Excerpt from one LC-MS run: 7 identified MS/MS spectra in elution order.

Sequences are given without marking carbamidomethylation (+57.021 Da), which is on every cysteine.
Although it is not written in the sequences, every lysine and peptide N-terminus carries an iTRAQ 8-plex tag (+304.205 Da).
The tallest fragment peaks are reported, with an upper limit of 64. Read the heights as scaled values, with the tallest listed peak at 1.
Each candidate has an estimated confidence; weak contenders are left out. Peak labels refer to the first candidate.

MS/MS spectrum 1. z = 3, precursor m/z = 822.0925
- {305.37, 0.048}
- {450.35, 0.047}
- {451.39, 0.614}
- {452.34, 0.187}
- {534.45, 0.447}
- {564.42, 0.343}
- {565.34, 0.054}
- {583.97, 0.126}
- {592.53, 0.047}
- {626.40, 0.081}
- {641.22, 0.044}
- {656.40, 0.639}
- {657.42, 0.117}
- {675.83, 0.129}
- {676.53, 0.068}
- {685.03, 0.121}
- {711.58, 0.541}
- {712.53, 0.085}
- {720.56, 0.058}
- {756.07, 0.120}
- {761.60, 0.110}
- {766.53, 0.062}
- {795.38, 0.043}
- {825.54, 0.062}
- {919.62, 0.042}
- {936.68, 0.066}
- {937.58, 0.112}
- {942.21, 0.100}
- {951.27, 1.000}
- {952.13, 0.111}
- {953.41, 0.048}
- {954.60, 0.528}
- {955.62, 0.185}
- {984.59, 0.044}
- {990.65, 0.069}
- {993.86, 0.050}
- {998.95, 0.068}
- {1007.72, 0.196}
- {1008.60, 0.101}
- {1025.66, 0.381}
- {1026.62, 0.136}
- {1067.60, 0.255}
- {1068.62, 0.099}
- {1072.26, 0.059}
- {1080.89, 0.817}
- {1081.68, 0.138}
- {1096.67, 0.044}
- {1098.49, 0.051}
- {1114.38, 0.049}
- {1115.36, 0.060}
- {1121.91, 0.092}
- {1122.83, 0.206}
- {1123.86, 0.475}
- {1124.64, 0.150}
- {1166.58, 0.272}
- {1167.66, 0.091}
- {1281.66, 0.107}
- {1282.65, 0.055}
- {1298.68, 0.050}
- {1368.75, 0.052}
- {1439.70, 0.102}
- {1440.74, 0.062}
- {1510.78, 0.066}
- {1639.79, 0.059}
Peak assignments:
* 451.39 = y1+
* 564.42 = y2+
* 711.58 = y3+
* 825.54 = y4+
* 954.60 = y5+
* 1025.66 = y6+
* 1096.67 = y7+
* 592.53 = y8++
* 1298.68 = y9+
* 656.40 = b3+
* 1067.60 = b7+
* 534.45 = b7++
* 1368.75 = b10+
* 685.03 = b10++
* 1439.70 = b11+
* 720.56 = b11++
* 1639.79 = b13+
* 951.27 = b15++
* 675.83 = b10-H2O++
* 942.21 = b15-H2O++
* 756.07 = b12++ or y11++
* 937.58 = y5-NH3+ or b6-NH3+
* 1166.58 = b8+ or y8-NH3+
* 1281.66 = b9+ or y9-NH3+
* 565.34 = y2+ isotope
* 657.42 = b3+ isotope
* 712.53 = y3+ isotope
* 955.62 = y5+ isotope
* 1026.62 = y6+ isotope
* 1068.62 = b7+ isotope
* 1440.74 = b11+ isotope
Proposed sequence: M[+15.9949]GFPSNIVDSAAENM[+15.9949]IK 99%

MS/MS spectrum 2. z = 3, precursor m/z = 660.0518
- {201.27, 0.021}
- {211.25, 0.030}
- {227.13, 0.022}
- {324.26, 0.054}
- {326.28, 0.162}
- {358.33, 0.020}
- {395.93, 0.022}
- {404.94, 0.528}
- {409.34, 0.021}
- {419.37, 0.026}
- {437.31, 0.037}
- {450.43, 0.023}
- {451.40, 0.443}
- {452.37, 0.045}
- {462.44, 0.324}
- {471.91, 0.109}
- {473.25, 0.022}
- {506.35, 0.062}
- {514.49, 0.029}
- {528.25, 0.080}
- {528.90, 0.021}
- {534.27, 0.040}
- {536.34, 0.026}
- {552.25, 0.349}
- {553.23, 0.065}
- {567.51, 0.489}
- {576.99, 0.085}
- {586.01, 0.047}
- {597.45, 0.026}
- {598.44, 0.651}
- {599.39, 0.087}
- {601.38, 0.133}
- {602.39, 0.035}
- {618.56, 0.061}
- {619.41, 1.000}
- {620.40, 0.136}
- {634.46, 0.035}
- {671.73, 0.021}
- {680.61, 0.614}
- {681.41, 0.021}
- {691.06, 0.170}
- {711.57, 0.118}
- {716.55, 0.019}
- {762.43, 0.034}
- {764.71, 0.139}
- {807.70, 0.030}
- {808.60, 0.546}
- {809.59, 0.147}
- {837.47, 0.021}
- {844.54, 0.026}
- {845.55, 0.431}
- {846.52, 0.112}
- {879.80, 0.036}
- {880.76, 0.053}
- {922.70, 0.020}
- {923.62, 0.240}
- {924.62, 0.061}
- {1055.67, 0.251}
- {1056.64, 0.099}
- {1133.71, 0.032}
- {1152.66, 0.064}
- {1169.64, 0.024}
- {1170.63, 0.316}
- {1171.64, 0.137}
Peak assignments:
* 451.40 = y1+
* 598.44 = y2+
* 711.57 = y3+
* 808.60 = y4+
* 404.94 = y4++
* 923.62 = y5+
* 462.44 = y5++
* 1133.71 = y7+
* 567.51 = y7++
* 680.61 = y9++
* 419.37 = b1+
* 506.35 = b2+
* 619.41 = b3+
* 716.55 = b4+
* 845.55 = b5+
* 471.91 = b6++
* 1055.67 = b7+
* 1170.63 = b8+
* 586.01 = b8++
* 634.46 = b9++
* 691.06 = b10++
* 764.71 = b11++
* 601.38 = b3-H2O+
* 1152.66 = b8-H2O+
* 576.99 = b8-H2O++
* 452.37 = y1+ isotope
* 599.39 = y2+ isotope
* 620.40 = b3+ isotope
* 809.59 = y4+ isotope
* 846.52 = b5+ isotope
* 1056.64 = b7+ isotope
* 1171.64 = b8+ isotope
Proposed sequence: NSIPEPIDPLFK 99%

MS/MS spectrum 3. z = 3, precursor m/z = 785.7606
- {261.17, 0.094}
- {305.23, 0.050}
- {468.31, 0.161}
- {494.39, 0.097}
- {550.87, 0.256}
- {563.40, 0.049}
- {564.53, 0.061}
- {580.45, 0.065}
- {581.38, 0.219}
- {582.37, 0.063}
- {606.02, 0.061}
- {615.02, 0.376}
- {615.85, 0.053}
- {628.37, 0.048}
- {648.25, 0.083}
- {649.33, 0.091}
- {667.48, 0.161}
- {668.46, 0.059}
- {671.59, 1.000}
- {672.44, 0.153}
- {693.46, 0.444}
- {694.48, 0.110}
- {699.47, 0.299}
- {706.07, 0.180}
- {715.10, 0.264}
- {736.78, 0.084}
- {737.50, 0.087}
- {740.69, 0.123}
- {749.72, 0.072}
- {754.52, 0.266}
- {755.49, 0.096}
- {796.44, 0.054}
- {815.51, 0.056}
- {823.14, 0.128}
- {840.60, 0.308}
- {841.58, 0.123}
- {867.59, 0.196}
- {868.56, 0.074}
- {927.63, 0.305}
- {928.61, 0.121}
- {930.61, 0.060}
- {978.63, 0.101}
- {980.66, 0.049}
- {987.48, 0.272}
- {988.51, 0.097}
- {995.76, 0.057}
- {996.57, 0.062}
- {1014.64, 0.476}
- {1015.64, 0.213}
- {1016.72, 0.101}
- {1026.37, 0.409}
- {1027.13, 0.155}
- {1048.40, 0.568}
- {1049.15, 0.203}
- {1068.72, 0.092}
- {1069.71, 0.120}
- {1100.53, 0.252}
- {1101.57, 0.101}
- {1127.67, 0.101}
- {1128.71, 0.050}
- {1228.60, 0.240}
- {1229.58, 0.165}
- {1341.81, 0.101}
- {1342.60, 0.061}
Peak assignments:
* 261.17 = y2+
* 693.46 = y3+
* 840.60 = y4+
* 927.63 = y5+
* 1014.64 = y6+
* 1127.67 = y7+
* 564.53 = y7++
* 628.37 = y8++
* 468.31 = b1+
* 581.38 = b2+
* 668.46 = b3+
* 815.51 = b4+
* 930.61 = b5+
* 987.48 = b6+
* 494.39 = b6++
* 1100.53 = b7+
* 550.87 = b7++
* 1228.60 = b8+
* 615.02 = b8++
* 1341.81 = b9+
* 671.59 = b9++
* 715.10 = b10++
* 1048.40 = b13++
* 996.57 = y6-H2O+
* 563.40 = b2-H2O+
* 606.02 = b8-H2O++
* 706.07 = b10-H2O++
* 823.14 = b12-H2O++
* 582.37 = b2+ isotope
* 694.48 = y3+ isotope
* 841.58 = y4+ isotope
* 928.61 = y5+ isotope
* 988.51 = b6+ isotope
* 1015.64 = y6+ isotope
* 1101.57 = b7+ isotope
* 1128.71 = y7+ isotope
* 1229.58 = b8+ isotope
Proposed sequence: YLSM[+15.9949]DGLQISSFKLE 99%

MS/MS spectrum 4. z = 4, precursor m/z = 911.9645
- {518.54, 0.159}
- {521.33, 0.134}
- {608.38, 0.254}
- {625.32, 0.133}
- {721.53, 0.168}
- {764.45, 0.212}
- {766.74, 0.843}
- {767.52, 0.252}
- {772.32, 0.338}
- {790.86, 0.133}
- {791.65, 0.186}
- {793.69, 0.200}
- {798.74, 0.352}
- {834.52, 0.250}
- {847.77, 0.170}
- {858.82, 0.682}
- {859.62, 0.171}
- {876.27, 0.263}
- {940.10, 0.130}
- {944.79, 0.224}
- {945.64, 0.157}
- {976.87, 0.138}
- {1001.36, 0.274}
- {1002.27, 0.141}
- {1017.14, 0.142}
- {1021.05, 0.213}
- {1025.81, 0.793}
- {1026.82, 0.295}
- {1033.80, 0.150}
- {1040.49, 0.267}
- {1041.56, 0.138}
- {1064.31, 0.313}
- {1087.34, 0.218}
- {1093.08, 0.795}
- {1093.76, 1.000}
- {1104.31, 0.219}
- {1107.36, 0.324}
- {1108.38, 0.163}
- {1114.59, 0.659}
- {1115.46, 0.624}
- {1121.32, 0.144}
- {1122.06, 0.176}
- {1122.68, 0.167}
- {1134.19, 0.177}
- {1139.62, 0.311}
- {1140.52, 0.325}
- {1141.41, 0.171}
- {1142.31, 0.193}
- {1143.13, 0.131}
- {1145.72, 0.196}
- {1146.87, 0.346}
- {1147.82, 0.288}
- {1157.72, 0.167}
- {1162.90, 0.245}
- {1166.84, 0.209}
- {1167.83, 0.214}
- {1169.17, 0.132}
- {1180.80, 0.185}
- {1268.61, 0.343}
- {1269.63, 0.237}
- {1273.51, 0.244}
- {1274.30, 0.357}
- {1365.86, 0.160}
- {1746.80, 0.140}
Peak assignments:
* 798.74 = y13++
* 976.87 = y17++
* 521.33 = b2+
* 764.45 = b4+
* 1040.49 = b6+
* 1268.61 = b8+
* 790.86 = b11++
* 1025.81 = b16++
* 1107.36 = b17++
* 1180.80 = b18++
* 1273.51 = b20++
* 1365.86 = b22++
* 1157.72 = b28+++
* 847.77 = b12++ or y14-NH3++
* 876.27 = b13++ or b5-NH3+
* 1139.62 = b7+ or y20++
* 1041.56 = b6+ isotope
* 1269.63 = b8+ isotope
Proposed sequence: SENEEFVEVGRLGPSDYFGEIALLM[+15.9949]NRPR 99%

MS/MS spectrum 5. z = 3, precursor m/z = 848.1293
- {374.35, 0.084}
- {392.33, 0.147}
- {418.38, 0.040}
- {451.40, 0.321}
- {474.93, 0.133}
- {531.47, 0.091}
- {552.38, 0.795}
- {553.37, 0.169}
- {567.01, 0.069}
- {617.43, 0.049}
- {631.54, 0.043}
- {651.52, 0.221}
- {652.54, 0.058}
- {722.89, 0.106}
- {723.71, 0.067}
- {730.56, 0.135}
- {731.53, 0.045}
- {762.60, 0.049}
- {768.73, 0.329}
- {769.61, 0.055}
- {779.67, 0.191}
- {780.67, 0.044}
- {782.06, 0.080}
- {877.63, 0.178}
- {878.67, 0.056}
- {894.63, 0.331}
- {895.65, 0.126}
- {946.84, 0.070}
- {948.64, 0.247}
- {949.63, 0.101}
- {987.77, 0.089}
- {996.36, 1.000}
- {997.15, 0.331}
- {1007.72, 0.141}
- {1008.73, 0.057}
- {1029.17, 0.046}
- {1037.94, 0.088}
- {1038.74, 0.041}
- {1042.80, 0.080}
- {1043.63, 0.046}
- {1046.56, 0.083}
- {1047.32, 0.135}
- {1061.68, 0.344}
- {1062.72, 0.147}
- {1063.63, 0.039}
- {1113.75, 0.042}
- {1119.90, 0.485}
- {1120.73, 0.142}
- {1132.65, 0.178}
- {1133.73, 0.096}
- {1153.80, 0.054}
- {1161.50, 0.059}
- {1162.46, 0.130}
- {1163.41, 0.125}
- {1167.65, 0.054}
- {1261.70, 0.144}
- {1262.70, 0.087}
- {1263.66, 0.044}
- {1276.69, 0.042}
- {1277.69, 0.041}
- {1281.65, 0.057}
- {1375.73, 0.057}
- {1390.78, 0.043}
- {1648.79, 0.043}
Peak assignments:
* 451.40 = y1+
* 552.38 = y2+
* 651.52 = y3+
* 779.67 = y4+
* 894.63 = y5+
* 1007.72 = y6+
* 1167.65 = y7+
* 1281.65 = y8+
* 392.33 = b1+
* 617.43 = b3+
* 730.56 = b4+
* 877.63 = b5+
* 948.64 = b6+
* 474.93 = b6++
* 1061.68 = b7+
* 531.47 = b7++
* 1132.65 = b8+
* 567.01 = b8++
* 1261.70 = b9+
* 631.54 = b9++
* 1375.73 = b10+
* 768.73 = b11++
* 946.84 = b14++
* 996.36 = b15++
* 1046.56 = b16++
* 762.60 = y4-NH3+
* 553.37 = y2+ isotope
* 652.54 = y3+ isotope
* 731.53 = b4+ isotope
* 780.67 = y4+ isotope
* 878.67 = b5+ isotope
* 895.65 = y5+ isotope
* 949.63 = b6+ isotope
* 1008.73 = y6+ isotope
* 1062.72 = b7+ isotope
* 1133.73 = b8+ isotope
* 1262.70 = b9+ isotope
Proposed sequence: SPQLFALAENCIDQVTK 99%

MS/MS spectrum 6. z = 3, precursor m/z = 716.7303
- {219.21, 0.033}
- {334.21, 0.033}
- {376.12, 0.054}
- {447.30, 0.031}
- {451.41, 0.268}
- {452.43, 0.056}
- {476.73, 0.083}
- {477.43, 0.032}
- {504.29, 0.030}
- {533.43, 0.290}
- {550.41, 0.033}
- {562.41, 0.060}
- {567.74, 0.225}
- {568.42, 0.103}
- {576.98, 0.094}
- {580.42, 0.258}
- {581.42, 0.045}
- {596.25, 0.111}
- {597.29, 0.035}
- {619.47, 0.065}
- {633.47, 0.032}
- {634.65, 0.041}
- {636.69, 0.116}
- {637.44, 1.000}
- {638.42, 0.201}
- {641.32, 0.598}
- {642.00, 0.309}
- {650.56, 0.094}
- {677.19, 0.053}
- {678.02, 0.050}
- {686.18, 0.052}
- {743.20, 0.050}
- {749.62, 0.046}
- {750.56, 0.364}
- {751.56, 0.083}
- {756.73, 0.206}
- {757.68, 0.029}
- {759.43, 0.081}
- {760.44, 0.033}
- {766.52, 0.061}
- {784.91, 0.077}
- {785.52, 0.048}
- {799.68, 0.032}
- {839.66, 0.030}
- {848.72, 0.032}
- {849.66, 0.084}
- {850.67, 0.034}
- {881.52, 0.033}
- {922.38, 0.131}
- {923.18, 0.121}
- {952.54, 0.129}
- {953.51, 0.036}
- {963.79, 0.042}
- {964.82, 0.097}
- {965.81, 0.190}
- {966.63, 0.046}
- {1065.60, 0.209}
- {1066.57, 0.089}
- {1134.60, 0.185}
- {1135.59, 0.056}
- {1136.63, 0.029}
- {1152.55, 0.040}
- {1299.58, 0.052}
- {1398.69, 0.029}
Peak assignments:
* 451.41 = y1+
* 580.42 = y2+
* 637.44 = y3+
* 750.56 = y4+
* 634.65 = y9++
* 766.52 = b4+
* 881.52 = b5+
* 952.54 = b6+
* 1065.60 = b7+
* 1152.55 = b8+
* 576.98 = b8++
* 1299.58 = b9+
* 650.56 = b9++
* 1398.69 = b10+
* 784.91 = b12++
* 562.41 = y2-H2O+
* 1134.60 = b8-H2O+
* 641.32 = b9-H2O++
* 533.43 = b7++ or y7-H2O++
* 756.73 = b11++ or y11-H2O++
* 849.66 = y5+ or b13++
* 452.43 = y1+ isotope
* 581.42 = y2+ isotope
* 638.42 = y3+ isotope
* 751.56 = y4+ isotope
* 953.51 = b6+ isotope
* 1066.57 = b7+ isotope
Proposed sequence: SNLM[+15.9949]DAISFVLGEK 99%

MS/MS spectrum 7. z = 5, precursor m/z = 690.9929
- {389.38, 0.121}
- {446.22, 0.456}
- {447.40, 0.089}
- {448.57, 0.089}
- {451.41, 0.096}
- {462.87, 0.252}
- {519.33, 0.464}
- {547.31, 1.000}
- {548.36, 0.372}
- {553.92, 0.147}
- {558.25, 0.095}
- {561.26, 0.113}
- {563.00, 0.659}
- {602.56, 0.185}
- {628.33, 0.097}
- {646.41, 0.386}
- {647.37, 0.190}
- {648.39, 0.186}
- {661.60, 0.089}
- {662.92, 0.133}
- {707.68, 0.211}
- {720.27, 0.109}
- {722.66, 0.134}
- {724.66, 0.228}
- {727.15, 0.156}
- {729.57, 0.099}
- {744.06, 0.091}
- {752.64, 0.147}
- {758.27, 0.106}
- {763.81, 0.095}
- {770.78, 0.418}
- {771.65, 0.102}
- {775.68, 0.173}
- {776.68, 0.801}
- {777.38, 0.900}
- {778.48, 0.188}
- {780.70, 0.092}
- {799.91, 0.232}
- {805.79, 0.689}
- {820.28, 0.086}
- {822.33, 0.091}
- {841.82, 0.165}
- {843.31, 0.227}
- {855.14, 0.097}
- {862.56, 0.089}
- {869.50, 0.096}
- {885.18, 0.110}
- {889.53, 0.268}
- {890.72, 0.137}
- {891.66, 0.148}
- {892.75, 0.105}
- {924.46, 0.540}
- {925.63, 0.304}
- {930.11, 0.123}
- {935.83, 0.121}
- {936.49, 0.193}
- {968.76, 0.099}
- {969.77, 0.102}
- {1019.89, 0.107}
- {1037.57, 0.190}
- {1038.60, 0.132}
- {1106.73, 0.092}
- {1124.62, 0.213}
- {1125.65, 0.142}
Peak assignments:
* 446.22 = y4+
* 547.31 = y5+
* 646.41 = y6+
* 889.53 = y8+
* 707.68 = y13++
* 776.68 = y19+++
* 805.79 = y20+++
* 519.33 = b2+
* 777.38 = b4+
* 924.46 = b5+
* 1037.57 = b6+
* 1124.62 = b7+
* 563.00 = b7++
* 1019.89 = b13++
* 389.38 = y3+ or b4++
* 447.40 = y4+ isotope
* 548.36 = y5+ isotope
* 647.37 = y6+ isotope
* 778.48 = b4+ isotope
* 890.72 = y8+ isotope
* 925.63 = b5+ isotope
* 1038.60 = b6+ isotope
* 1125.65 = b7+ isotope
Proposed sequence: DVEEFLSPLLGKTPVTQVNEVTGTLR 99%

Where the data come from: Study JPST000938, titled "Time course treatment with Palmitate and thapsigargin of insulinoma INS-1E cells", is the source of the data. Biological source: Rattus rattus. Rat INS-1E insulinoma cells were treated with palmitate or thapsigargin over a time course (0, 4, 16, 24 h) in biological duplicate, each set labelled with iTRAQ 8-plex. The study maps the beta-cell proteome response to lipotoxicity and ER stress. Experimental condition: material: INS-1E insulinoma cells; strain: INS-1E. The sample was digested using trypsin. Acquisition details: instrument LTQ Orbitrap Velos, fragmentation CID. The fragment scans are low resolution (about ±0.5 m/z).